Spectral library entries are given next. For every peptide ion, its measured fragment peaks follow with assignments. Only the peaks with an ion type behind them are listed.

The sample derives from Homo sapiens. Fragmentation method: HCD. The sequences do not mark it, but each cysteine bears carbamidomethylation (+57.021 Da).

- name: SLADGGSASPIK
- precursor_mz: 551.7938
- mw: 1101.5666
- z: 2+
mz,Rel. Int.,Annotation
129.10,4,y1-H2O
130.09,3,y1-NH3
141.07,1,internal SA-H2O
147.11,6,y1
159.08,1,internal SA
173.13,100,a2
183.15,5,internal PI-CO
187.07,1,internal AD
201.12,32,b2
211.15,4,internal PI
357.25,21,y3
444.28,7,y4
515.32,4,y5
602.35,5,y6
659.37,5,y7
698.39,3,y8-H2O
716.40,28,y8
813.42,1,y9-H2O
831.43,19,y9
884.46,5,y10-H2O
902.46,29,y10
Est. probability: 99%